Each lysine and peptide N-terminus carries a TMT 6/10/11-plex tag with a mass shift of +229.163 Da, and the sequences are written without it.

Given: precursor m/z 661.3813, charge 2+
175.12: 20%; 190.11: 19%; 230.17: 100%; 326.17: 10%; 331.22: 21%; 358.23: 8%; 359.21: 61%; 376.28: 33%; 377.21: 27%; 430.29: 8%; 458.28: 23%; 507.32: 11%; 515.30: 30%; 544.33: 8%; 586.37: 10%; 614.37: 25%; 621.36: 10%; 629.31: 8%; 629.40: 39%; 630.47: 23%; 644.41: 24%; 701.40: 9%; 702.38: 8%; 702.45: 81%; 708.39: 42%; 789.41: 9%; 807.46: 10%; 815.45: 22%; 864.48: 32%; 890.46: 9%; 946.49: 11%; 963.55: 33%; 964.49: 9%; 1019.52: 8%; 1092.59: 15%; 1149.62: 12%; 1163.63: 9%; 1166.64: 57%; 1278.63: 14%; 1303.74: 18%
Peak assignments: 376.28 y1, 507.32 y2, 621.36 y3, 708.39 y4, 807.46 y5, 864.48 y6, 963.55 y7, 359.21 b1, 458.28 b2, 515.30 b3, 614.37 b4, 701.40 b5, 815.45 b6, 946.49 b7, 331.22 a1, 430.29 a2, 586.37 a4, 230.17 intact tag
ID: EVGVSNMK
P(correct): 0.99
Monoisotopic mass: 1320.7477 Da
Mass error: +0.2 ppm
Intensity explained: 53%
Bonds covered: 7 of 7
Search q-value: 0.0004
Measured neutral mass: 1320.748 Da
Residues whose order the peaks leave open: none

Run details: Origin (species): Canis lupus familiaris. Recorded for this sample: strain: MDCK-II. Protease for the digest: trypsin. Tandem mass spectra were obtained on Orbitrap Fusion Lumos.